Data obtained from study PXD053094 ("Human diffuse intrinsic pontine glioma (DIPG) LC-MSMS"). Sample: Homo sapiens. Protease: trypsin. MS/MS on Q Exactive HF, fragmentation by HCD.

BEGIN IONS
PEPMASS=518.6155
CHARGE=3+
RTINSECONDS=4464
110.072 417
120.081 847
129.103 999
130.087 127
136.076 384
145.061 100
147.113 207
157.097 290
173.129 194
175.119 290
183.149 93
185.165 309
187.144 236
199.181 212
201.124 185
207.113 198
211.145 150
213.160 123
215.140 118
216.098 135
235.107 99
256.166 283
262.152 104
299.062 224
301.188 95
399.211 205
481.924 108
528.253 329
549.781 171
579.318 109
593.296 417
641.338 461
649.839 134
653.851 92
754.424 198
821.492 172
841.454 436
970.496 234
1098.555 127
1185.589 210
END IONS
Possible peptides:
1) GVVLSGAESLLEHSR, 0.99
Elemental formula: C66H112N20O23; Calculated mass: 1552.8209 Da; Precursor mass error: +2.4 ppm; Explained intensity: 65%; Bonds covered: 12 of 14; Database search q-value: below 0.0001; Species: Homo sapiens; Neutral mass: 1552.825 Da
Interpreted peaks: immonium H (110.07), a2 (129.10), int SG (145.06), b2 (157.10), int LS-CO (173.13), y1 (175.12), int VL-CO (185.17), int LS (201.12), int VL (213.16), int SGA (216.10), b3 (256.17), y2 (262.15), y3 (399.21), y4 (528.25), y10 2+ (549.78), y11 2+ (593.30), y5 (641.34), y12 2+ (649.84), y6 (754.42), y7 (841.45), y8 (970.50), y10 (1098.56), y11 (1185.59)